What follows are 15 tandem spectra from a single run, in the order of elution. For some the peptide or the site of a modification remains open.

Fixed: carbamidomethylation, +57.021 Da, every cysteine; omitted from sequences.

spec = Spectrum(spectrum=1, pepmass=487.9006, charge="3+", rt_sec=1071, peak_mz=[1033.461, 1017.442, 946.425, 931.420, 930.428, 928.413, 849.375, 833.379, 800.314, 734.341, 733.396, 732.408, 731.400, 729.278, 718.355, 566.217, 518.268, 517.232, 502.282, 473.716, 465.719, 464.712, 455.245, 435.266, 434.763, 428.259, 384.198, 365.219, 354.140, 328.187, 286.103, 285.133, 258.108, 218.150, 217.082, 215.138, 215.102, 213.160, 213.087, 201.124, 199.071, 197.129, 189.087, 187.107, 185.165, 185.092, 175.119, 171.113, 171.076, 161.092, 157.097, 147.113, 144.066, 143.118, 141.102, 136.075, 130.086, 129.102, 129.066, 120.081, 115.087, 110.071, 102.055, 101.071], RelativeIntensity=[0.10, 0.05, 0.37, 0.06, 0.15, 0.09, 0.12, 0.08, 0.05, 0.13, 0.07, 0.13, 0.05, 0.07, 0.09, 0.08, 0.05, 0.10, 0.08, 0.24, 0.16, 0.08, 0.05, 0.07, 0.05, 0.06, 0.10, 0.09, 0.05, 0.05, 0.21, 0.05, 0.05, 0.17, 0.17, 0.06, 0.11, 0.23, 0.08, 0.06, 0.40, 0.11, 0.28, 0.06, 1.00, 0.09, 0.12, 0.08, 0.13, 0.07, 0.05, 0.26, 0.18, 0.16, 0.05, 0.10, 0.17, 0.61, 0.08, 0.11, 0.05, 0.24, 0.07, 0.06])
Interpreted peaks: y(1) 147.113 | y(2) 218.150 | y(3) 365.219 | y(4) 518.268 | y(6) 734.341 | y(7) 849.375 | y(8) 946.425 | y(8)^2+ 473.716 | y(9) 1033.461 | y(9)^2+ 517.232 | b(2) 213.160 | b(3) 328.187 | y(1)-H2O 129.102 | y(1)-NH3 130.086 | y(2)-NH3 201.124 | y(8)-H2O 928.413 | y(8)-H2O^2+ 464.712 | a(2) 185.165 | SP-CO internal 157.097 | TS-CO internal 161.092 | TS-H2O internal 171.076 | SP internal 185.092 | VD-CO internal 187.107 | TS internal 189.087 | DT-H2O internal 199.071 | PD internal 213.087 | VD internal 215.102 | DT internal 217.082 | E immonium 102.055 | H immonium 110.071 | F immonium 120.081
First choice: LVDTSPDSEH[Oxidation]FAK
Est. probability: 60%
Alternative assignments: LVDTSP[Oxidation]DSEHFAK (confidence 15%)

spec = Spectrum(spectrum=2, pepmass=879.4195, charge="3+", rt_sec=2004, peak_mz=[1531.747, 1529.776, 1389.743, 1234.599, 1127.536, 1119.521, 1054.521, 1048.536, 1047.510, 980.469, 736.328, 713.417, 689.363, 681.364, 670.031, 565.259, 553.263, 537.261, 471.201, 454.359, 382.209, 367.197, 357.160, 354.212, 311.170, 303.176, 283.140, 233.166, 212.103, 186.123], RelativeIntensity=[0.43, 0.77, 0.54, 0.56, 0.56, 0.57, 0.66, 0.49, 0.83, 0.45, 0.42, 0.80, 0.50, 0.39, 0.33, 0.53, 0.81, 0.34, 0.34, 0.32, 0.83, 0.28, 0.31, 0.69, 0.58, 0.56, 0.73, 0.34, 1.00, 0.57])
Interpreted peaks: y(4) 553.263 | y(5) 681.364 | y(12) 1529.776 | y(17)^2+ 1047.510 | y(18)^2+ 1127.536 | b(3) 283.140 | b(4) 382.209 | a(4) 354.212 | PNV internal 311.170 | VCP internal 357.160 | PNVC internal 471.201 | PVCAH internal 565.259 | PQAYFE internal 736.328
First choice: APNVCPVCAHPQAYFEIKKENY selected as M+1
Est. probability: 90%

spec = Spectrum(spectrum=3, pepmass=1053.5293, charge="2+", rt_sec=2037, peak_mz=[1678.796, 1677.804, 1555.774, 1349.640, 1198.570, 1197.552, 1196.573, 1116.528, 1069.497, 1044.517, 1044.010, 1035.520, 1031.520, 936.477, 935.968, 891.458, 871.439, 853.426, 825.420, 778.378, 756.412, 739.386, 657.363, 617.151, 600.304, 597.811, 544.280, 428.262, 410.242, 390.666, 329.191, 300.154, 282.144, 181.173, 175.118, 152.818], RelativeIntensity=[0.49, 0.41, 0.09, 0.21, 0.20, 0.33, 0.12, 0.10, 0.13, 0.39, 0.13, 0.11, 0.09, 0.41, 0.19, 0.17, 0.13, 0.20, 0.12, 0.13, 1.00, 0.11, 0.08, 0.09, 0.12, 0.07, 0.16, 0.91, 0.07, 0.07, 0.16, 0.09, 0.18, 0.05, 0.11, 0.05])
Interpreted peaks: y(1) 175.118 | y(3) 329.191 | y(4) 428.262 | y(7) 756.412 | y(8) 871.439 | y(18)^2+ 935.968 | b(7) 778.378 | b(8) 891.458 | b(13) 1349.640 | b(16) 1677.804 | y(7)-NH3 739.386 | y(8)-H2O 853.426 | y(10)-NH3 1069.497 | y(12)-H2O 1196.573 | y(12)-NH3 1197.552 | prec-H2O^2+ 1044.010 | prec-NH3^2+ 1044.517 | PTT-H2O internal 282.144 | PTT internal 300.154 | PTTML internal 544.280 | PTTMLI internal 657.363 | y(18)^2+ M+1 936.477 | b(16) M+1 1678.796
First choice: YAPTTMLIGATNN[Deamidated]GRDVGPR selected as M+1
Est. probability: 90%

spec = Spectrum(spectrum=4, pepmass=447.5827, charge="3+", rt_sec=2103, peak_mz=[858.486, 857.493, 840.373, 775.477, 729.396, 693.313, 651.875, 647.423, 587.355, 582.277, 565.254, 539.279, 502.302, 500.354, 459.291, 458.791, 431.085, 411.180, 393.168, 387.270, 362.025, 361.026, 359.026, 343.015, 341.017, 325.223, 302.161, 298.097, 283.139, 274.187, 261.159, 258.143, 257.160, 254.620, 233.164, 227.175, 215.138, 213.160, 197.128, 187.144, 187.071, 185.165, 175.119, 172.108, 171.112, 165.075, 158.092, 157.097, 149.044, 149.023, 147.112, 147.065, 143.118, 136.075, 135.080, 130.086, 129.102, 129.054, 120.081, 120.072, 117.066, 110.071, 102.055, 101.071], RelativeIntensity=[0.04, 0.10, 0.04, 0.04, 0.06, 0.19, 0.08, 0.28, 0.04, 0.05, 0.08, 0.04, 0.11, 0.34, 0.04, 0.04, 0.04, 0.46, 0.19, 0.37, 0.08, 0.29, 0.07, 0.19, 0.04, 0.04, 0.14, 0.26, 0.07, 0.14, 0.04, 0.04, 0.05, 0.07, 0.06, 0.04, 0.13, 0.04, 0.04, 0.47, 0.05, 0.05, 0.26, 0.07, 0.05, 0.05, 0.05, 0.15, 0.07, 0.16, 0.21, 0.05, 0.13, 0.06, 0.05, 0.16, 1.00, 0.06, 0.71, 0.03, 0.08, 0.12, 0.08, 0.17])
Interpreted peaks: y(1) 175.119 | y(2) 274.187 | y(3) 387.270 | y(4) 500.354 | y(5) 647.423 | y(6) 775.477 | b(2) 298.097 | b(3) 411.180 | b(4)^2+ 254.620 | b(5) 565.254 | b(6) 693.313 | b(7) 840.373 | y(1)-NH3 158.092 | y(2)-NH3 257.160 | b(3)-H2O 393.168 | IV-CO internal 185.165 | IV internal 213.160 | LI internal 227.175 | FL-CO internal 233.164 | FL internal 261.159 | PGQ internal 283.139 | QFLI internal 502.302 | Q immonium 101.071 | H immonium 110.071 | F immonium 120.081
First choice: HCLPGQFLIVR selected as M+1
Est. probability: 99%

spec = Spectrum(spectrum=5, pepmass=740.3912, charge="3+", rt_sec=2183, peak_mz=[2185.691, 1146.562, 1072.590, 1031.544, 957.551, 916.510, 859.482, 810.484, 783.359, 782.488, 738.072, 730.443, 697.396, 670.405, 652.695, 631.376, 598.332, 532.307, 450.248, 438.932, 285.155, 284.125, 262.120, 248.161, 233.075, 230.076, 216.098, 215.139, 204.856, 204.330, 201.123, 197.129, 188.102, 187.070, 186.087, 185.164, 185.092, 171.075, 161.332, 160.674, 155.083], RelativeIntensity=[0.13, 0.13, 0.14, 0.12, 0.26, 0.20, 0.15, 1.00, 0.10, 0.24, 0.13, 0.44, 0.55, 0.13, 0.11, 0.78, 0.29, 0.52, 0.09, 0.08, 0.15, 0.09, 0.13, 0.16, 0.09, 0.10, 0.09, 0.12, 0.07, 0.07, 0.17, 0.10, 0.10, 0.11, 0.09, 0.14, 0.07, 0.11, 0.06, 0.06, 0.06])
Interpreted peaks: y(2) 248.161 | y(5) 532.307 | y(6) 631.376 | y(7) 730.443 | y(8) 859.482 | y(9) 916.510 | y(10) 1031.544 | y(11) 1146.562 | b(5) 598.332 | b(6) 697.396 | b(7) 810.484 | b(8) 957.551 | y(9)-NH3^2+ 450.248 | a(2) 185.164 | a(7) 782.488 | GQ internal 186.087 | GE internal 187.070 | VT internal 201.123 | ND internal 230.076 | FN internal 262.120 | VGQ internal 285.155
First choice: VLNRDVIFNDDGEVVGQVTK selected as M+2
Est. probability: 95%

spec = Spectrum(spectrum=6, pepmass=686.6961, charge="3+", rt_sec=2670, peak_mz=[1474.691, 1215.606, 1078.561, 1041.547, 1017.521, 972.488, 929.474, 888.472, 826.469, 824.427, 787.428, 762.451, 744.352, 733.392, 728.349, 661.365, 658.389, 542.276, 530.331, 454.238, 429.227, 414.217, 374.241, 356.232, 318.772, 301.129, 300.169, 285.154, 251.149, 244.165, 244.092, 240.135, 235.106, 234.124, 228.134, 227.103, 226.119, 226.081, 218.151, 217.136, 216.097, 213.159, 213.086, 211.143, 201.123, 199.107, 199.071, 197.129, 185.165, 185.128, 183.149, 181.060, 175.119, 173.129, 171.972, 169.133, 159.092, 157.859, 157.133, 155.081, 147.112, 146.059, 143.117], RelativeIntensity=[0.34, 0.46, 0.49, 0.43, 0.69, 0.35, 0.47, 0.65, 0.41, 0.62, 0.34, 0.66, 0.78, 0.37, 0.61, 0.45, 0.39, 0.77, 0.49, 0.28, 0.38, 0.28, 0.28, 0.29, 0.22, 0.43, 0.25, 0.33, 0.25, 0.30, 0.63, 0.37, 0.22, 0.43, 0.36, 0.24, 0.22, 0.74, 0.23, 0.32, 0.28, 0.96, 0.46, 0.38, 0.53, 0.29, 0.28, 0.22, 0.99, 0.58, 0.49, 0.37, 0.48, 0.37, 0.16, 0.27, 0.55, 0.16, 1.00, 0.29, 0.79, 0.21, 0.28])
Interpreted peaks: y(1) 147.112 | y(3) 374.241 | y(5) 530.331 | y(6) 658.389 | y(7) 787.428 | y(8) 888.472 | y(9) 1017.521 | b(2) 301.129 | b(3) 414.217 | b(4) 542.276 | b(5) 744.352 | b(6)^2+ 429.227 | b(8) 1041.547 | y(3)-H2O 356.232 | QGV internal 285.154 | W immonium 159.092
First choice: HYIQW[Oxidation]IAIETEQGVQVK
Est. probability: 70%

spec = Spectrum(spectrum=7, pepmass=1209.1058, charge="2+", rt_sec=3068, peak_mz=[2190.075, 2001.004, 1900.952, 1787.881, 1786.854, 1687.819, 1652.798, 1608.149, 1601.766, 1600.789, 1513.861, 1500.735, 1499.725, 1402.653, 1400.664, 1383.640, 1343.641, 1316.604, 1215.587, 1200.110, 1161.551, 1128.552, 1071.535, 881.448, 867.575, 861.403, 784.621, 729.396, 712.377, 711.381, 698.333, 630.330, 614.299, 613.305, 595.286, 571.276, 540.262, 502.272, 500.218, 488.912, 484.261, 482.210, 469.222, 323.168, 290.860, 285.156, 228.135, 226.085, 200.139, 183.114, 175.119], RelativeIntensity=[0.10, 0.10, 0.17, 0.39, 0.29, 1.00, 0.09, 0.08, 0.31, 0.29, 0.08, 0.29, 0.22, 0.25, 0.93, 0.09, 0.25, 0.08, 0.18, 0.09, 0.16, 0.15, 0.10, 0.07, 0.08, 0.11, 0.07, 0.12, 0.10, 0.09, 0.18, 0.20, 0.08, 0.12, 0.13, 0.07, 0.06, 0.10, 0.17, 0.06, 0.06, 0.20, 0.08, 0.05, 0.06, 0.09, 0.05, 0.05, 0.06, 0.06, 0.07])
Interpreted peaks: y(1) 175.119 | y(3) 469.222 | y(4) 540.262 | y(6) 698.333 | y(7) 861.403 | y(9) 1071.535 | y(10) 1128.552 | y(11) 1215.587 | y(13) 1343.641 | y(14) 1400.664 | y(15) 1499.725 | y(16) 1600.789 | y(17) 1687.819 | y(18) 1786.854 | y(20) 2001.004 | b(2) 228.135 | b(3) 285.156 | b(6) 630.330 | b(7) 729.396 | y(14)-NH3 1383.640 | b(5)-NH3 500.218 | b(6)-NH3 613.305 | b(7)-H2O 711.381 | b(7)-NH3 712.377 | a(2) 200.139 | prec-NH3^2+ 1200.110 | y(15) M+1 1500.735
First choice: QVGMTLVSTVGGASGPLYGTAYMR selected as M+1
Est. probability: 99%

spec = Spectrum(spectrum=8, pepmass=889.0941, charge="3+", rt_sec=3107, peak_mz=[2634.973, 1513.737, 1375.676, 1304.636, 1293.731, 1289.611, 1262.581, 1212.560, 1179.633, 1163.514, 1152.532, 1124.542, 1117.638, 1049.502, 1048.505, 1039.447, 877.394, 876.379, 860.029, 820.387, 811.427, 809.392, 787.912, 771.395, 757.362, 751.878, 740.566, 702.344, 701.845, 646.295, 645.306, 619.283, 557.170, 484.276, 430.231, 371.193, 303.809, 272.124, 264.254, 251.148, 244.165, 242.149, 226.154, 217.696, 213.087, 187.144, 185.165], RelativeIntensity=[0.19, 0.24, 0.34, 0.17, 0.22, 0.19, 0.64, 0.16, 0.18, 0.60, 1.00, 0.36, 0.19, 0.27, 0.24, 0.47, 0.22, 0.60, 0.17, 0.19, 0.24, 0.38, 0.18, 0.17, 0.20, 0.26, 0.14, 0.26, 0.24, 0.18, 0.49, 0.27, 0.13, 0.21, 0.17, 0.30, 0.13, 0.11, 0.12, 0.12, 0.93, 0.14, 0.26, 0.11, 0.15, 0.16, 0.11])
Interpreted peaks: y(2) 244.165 | y(4) 430.231 | y(8) 820.387 | y(10) 1048.505 | y(11) 1163.514 | y(12) 1262.581 | y(13) 1375.676 | b(5) 619.283 | b(8) 876.379 | b(9) 1039.447 | b(10) 1152.532 | b(11) 1289.611 | b(11)^2+ 645.306 | b(12)^2+ 701.845 | y(2)-H2O 226.154 | a(10) 1124.542 | LH internal 251.148 | b(12)^2+ M+1 702.344 | y(10) M+1 1049.502
First choice: RFEADGAEYLHLVDLDGAFDGEPK selected as M+1
Est. probability: 90%

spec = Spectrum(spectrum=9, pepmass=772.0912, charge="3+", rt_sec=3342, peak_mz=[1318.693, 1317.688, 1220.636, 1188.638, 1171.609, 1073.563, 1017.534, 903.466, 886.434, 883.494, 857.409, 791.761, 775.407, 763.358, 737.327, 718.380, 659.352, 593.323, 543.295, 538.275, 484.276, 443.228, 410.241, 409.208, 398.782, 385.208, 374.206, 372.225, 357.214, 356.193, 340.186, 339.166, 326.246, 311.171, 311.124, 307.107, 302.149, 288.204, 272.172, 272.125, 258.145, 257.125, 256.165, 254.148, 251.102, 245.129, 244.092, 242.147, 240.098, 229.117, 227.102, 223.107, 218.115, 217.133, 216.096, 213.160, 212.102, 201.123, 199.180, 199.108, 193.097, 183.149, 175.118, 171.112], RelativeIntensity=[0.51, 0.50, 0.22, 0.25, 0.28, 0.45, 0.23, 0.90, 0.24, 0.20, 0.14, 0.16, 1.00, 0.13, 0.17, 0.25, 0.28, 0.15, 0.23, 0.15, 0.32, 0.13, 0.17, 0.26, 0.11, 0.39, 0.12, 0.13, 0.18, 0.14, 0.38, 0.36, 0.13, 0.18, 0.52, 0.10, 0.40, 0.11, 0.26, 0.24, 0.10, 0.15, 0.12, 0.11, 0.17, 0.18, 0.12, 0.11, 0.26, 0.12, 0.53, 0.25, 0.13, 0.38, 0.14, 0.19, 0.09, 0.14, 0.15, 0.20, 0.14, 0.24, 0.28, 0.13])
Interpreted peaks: y(1) 175.118 | y(2) 288.204 | y(6) 718.380 | y(7) 775.407 | y(8) 903.466 | y(10) 1073.563 | y(11) 1220.636 | y(12) 1317.688 | y(12)^2+ 659.352 | b(3) 272.125 | b(4) 385.208 | b(5) 484.276 | b(10) 883.494 | y(3)-NH3 372.225 | y(8)-NH3 886.434 | y(8)-H2O^2+ 443.228 | a(4) 357.214 | SAG internal 216.096 | AGL internal 242.147 | PFG internal 302.149 | LVI internal 326.246 | GIQG internal 356.193 | PFGIQ internal 543.295 | y(12) M+1 1318.693
First choice: VGDLVIASAGLPFGIQGNTNTIR selected as M+1
Est. probability: 99%

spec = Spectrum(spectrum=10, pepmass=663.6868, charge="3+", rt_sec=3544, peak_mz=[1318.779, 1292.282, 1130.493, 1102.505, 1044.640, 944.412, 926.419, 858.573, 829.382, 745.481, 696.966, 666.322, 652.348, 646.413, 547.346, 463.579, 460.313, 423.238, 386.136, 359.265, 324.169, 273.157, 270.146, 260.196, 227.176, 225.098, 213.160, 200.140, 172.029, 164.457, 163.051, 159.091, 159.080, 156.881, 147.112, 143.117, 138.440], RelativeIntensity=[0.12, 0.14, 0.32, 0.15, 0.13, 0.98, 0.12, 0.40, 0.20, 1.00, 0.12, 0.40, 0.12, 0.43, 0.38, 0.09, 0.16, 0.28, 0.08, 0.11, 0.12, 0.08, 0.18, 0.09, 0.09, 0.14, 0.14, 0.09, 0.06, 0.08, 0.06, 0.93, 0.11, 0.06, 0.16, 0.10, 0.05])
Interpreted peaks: y(1) 147.112 | y(2) 260.196 | y(3) 359.265 | y(4) 460.313 | y(5) 547.346 | y(6) 646.413 | y(7) 745.481 | y(8) 858.573 | y(9) 1044.640 | b(2) 225.098 | b(3) 324.169 | b(4) 423.238 | b(6) 666.322 | b(7) 829.382 | b(8) 944.412 | b(9) 1130.493 | IV internal 213.160 | W immonium 159.091
First choice: HSVVQDYDWIVVSTVLK selected as M+1
Est. probability: 99%

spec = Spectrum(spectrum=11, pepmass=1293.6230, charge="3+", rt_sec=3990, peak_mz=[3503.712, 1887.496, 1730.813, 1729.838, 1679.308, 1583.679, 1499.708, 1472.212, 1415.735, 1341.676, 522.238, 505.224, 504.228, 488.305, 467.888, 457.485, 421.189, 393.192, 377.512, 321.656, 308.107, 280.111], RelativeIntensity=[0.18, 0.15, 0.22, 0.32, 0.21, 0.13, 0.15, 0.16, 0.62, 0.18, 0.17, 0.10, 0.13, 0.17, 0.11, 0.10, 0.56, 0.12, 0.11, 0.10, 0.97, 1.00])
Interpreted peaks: y(4) 488.305 | y(13) 1415.735 | y(26)^2+ 1472.212 | b(2) 308.107 | b(3) 421.189 | b(4) 522.238 | b(4)-H2O 504.228 | a(2) 280.111 | a(3) 393.192
First choice: CFITN[Deamidated]GGIADFYCITALTDKEAPGTHGMSIFLVEK selected as M+1
Est. probability: 55%
Alternative assignments: CFITNGGIADFYCITALTDKEAPGTHGMSIFLVEK selected as M+2 (confidence 5%)

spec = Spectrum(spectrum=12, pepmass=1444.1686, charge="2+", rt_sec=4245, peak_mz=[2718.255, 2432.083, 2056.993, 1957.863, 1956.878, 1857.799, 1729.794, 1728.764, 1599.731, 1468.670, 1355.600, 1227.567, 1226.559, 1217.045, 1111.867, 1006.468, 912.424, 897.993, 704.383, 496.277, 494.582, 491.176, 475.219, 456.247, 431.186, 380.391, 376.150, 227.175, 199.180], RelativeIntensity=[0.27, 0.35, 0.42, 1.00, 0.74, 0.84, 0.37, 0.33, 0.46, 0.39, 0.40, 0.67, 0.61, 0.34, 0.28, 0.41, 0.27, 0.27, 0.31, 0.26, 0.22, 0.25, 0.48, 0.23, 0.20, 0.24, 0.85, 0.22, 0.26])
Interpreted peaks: y(4) 496.277 | y(6) 704.383 | y(9) 1006.468 | y(11) 1226.559 | y(12) 1355.600 | y(13) 1468.670 | y(14) 1599.731 | y(15) 1728.764 | y(16) 1857.799 | y(17) 1956.878 | b(2) 227.175 | b(4) 456.247 | a(2) 199.180 | DPY internal 376.150 | PYDV internal 475.219 | DPYD internal 491.176 | y(11) M+1 1227.567
First choice: LINDPYDVVEEMLEGYCAAHASYVK selected as M+1
Est. probability: 98%

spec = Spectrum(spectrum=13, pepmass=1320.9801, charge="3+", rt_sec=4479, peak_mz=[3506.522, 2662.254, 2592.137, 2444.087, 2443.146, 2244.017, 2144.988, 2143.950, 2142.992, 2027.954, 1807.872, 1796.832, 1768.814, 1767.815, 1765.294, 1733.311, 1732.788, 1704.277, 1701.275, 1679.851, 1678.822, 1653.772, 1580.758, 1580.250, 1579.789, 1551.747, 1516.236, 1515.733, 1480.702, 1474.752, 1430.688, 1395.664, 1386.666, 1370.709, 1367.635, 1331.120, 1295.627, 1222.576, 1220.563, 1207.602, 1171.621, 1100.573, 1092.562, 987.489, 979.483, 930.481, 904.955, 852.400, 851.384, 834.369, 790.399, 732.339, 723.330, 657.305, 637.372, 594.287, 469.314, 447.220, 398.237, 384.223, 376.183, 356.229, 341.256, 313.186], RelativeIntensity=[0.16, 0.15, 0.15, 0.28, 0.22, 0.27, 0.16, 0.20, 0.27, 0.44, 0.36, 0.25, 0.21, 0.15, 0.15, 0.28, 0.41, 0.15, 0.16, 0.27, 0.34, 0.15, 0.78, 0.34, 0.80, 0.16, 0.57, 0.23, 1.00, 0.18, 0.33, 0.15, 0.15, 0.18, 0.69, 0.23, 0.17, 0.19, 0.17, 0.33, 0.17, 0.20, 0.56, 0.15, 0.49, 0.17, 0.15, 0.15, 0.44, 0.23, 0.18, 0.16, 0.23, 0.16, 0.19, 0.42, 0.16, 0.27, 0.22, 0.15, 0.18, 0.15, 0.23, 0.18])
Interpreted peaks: y(4) 376.183 | y(5) 447.220 | y(6) 594.287 | y(7) 723.330 | y(8) 851.384 | y(9) 979.483 | y(10) 1092.562 | y(11) 1207.602 | y(12) 1367.635 | y(13) 1480.702 | y(14) 1579.789 | y(14)^2+ 790.399 | y(15) 1678.822 | y(16) 1807.872 | y(18) 2027.954 | y(19) 2142.992 | y(20) 2244.017 | y(22) 2443.146 | y(23)^2+ 1295.627 | y(24)^2+ 1331.120 | y(25)^2+ 1395.664 | y(28)^2+ 1516.236 | y(29)^2+ 1551.747 | y(30)^2+ 1580.250 | y(31)^2+ 1653.772 | y(32)^2+ 1704.277 | y(33)^2+ 1732.788 | y(35)^2+ 1796.832 | b(11) 930.481 | b(12) 987.489 | b(13) 1100.573 | b(14) 1171.621 | y(8)-NH3 834.369 | y(13)-NH3^2+ 732.339 | y(25)-H2O^2+ 1386.666 | b(8)-H2O 637.372 | AGIA internal 313.186 | y(30)^2+ M+1 1580.758
First choice: VGVIGAGTM[Oxidation]GAGIAQ[Deamidated]AFAQTDGYEVVLCDIKQEFADGGK
Est. probability: 55%
Alternative assignments: VGVIGAGTM[Oxidation]GAGIAQAFAQ[Deamidated]TDGYEVVLCDIKQEFADGGK (confidence 40%)

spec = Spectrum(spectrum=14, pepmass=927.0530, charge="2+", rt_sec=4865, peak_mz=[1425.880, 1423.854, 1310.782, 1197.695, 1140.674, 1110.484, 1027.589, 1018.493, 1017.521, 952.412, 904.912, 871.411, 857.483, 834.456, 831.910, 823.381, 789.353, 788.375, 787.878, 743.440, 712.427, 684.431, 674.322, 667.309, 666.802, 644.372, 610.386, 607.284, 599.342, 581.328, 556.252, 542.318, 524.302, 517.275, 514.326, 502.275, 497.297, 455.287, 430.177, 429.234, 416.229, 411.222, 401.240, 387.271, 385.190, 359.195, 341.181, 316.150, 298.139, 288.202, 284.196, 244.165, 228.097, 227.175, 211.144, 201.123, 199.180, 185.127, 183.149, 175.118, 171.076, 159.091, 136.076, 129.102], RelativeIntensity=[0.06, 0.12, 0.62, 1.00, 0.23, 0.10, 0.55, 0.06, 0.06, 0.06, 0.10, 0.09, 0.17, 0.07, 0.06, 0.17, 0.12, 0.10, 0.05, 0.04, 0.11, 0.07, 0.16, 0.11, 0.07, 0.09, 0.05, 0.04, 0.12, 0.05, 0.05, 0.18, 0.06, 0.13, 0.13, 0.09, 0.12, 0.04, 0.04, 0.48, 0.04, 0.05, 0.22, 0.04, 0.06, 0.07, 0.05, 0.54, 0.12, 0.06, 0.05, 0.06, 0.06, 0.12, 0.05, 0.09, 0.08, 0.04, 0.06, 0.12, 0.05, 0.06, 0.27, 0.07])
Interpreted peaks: y(1) 175.118 | y(2) 288.202 | y(3) 387.271 | y(5) 644.372 | y(6) 743.440 | y(7) 857.483 | y(9) 1027.589 | y(10) 1140.674 | y(11) 1197.695 | y(12) 1310.782 | y(13) 1423.854 | b(2) 201.123 | b(3) 316.150 | b(4) 429.234 | b(5) 542.318 | b(7) 712.427 | b(3)-H2O 298.139 | b(4)-H2O 411.222 | b(5)-H2O 524.302 | a(4) 401.240 | a(5) 514.326 | a(7) 684.431 | LI-CO internal 199.180 | LI internal 227.175 | ILG internal 284.196 | DLIL internal 455.287
First choice: LSDLILGIVANVQEVIR selected as M+1
Est. probability: 99%

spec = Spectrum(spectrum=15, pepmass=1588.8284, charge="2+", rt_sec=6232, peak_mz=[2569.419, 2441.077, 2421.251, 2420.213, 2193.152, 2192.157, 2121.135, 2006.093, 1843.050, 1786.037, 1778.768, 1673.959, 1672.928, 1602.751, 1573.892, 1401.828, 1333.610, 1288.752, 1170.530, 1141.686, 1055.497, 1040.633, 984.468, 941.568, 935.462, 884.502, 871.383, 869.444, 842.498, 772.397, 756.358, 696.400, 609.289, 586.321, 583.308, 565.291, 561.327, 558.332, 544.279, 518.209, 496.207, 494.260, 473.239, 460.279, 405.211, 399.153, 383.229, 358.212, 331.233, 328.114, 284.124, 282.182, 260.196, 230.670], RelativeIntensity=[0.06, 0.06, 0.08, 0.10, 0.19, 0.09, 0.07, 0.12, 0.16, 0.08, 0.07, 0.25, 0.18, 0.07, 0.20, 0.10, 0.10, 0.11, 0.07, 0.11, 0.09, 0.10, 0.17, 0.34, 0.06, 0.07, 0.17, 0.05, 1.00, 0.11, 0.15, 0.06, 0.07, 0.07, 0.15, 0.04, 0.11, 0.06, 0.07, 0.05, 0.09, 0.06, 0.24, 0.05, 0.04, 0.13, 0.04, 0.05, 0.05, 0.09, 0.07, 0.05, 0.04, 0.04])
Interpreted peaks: y(2) 260.196 | y(3) 331.233 | y(4) 460.279 | y(5) 561.327 | y(8) 842.498 | y(9) 941.568 | y(10) 1040.633 | y(11) 1141.686 | y(12) 1288.752 | y(13) 1401.828 | y(15) 1573.892 | y(16) 1672.928 | y(17) 1786.037 | y(18) 1843.050 | y(19) 2006.093 | y(20) 2121.135 | y(21) 2192.157 | b(3) 328.114 | b(4) 399.153 | b(5) 496.207 | b(6) 609.289 | b(7) 756.358 | b(8) 871.383 | b(9) 984.468 | b(10) 1055.497 | b(11) 1170.530 | b(12) 1333.610 | b(15) 1602.751 | y(17)-H2O^2+ 884.502 | API internal 282.182 | PDA internal 284.124 | PIF internal 358.212 | PALT internal 383.229 | PIFD internal 473.239 | PDAPI internal 494.260 | PALTEA internal 583.308 | PIFDI internal 586.321 | y(21) M+1 2193.152
First choice: DPDAPIFDIADYGIVGDLFTVVPALTEAIK selected as M+1
Est. probability: 99%

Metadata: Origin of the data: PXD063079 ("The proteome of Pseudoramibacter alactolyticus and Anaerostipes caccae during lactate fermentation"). Species listed for the study: Anaerostipes caccae and Pseudoramibacter alactolyticus. Experimental condition: material: cells; time: mid-exponential phase. enzyme=trypsin. The spectra come from Q Exactive, and fragmentation was by HCD.